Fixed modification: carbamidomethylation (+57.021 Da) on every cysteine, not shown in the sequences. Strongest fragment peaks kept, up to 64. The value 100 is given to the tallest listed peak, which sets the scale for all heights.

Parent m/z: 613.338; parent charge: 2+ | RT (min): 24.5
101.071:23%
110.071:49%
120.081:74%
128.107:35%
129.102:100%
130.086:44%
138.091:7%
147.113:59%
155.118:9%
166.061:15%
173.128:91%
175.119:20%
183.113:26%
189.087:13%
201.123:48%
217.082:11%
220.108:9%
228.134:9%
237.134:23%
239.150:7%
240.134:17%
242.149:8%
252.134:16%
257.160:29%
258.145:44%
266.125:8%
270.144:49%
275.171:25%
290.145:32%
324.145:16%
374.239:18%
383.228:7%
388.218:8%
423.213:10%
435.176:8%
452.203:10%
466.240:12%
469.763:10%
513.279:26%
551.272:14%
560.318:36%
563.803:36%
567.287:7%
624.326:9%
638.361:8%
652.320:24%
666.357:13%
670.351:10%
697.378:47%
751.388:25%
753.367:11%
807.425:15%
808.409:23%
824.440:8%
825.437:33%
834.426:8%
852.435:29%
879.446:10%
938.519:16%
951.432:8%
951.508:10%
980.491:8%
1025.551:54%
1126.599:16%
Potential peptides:
1) VTSIQHWVQK 0.99
Modifications: none | Formula: C56H88N16O15 | Explained intensity: 72% | Bond coverage: 9 of 9 | Protein: Haptoglobin-related protein (HPR, P00739) | Position in protein: 334-343 | Species: Homo sapiens | Observed mass: 1224.661 Da | Order taken from the database: none
Peak identities: 147.113: y1 +K, 275.171: y2 +Q, 374.239: y3 +V, 560.318: y4 +W, 697.378: y5 +H, 825.437: y6 +Q, 938.519: y7 +I, 469.763: y7++, 1025.551: y8 +S, 513.279: y8++, 1126.599: y9 +T, 563.803: y9++, 201.123: b2 +VT, 666.357: b6, 852.435: b7 +W, 951.508: b8 +V, 129.102: y1-H2O, 130.086: y1-NH3, 257.160: y2-H2O, 258.145: y2-NH3, 808.409: y6-NH3, 183.113: b2-H2O, 270.144: b3-H2O, 383.228: b4-H2O, 834.426: b7-H2O, 173.128: a2, 638.361: a6, 824.440: a7, 189.087: internal TS, 228.134: internal VQ, 242.149: internal IQ, 266.125: internal QH, 324.145: internal HW, 423.213: internal HWV, 452.203: internal QHW, 466.240: internal SIQH, 551.272: internal QHWV, 101.071: imm(Q), 110.071: imm(H)

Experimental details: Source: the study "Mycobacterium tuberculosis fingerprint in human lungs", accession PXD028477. Organisms in this study: Homo sapiens and Mycobacterium tuberculosis H37Rv. Conditions of this sample: material: exhaled breath condensate; extract: total protein, trypsin digest. Proteins were proteolysed with trypsin. These spectra were measured on Q Exactive HF-X.